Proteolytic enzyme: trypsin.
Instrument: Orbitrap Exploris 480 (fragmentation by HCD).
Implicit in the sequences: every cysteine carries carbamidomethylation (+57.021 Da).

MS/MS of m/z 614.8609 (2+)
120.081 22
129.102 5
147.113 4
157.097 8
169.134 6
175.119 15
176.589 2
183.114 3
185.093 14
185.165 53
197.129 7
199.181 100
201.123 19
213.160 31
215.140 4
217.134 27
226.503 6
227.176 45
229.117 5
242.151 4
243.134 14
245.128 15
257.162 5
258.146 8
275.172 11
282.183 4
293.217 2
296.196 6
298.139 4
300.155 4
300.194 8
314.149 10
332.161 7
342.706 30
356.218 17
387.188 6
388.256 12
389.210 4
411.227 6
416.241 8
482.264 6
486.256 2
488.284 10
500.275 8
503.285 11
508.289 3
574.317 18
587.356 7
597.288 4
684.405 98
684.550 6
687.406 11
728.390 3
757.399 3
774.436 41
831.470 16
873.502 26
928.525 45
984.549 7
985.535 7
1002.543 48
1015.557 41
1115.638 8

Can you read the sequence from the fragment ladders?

A neutral mass of 1227.707 Da follows from the precursor at m/z 614.8609 with charge 2+.

Beginning at water plus a proton (19.018), read the y ions from the C-terminus:
y1 147.113: +128.095 = K
y2 275.172: +128.059 = Q
y3 388.256: +113.084 = L/I
y4 503.285: +115.029 = D
y5 574.317: +71.032 = A
y6 687.406: +113.089 = L/I
y7 774.436: +87.030 = S
y8 873.502: +99.066 = V
y9 1002.543: +129.041 = E
y10 1115.638: +113.095 = L/I
Delta mass, final y ion to intact peptide (MH+): 113.08 = L/I

b series, read from the N-terminus, starting from a proton (1.007):
b2 227.176: +226.169 = a gap consistent with L/I + L/I
b3 356.218: +129.042 = E

Assigned peptide IIEVSLADLQK, theoretical mass 1227.707 Da. Note that the steps do not separate L from I.

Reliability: very strong, 99%
Assignments:
129.102: y1-H2O
147.113: y1
199.181: a2
227.176: b2
257.162: y2-H2O
258.146: y2-NH3
275.172: y2
282.183: VSL-H2O internal
300.155: LAD internal
300.194: VSL internal
356.218: b3
387.188: SLAD internal
388.256: y3
486.256: y4-NH3
503.285: y4
574.317: y5
687.406: y6
757.399: y7-NH3
774.436: y7
873.502: y8
984.549: y9-H2O
985.535: y9-NH3
1002.543: y9
1115.638: y10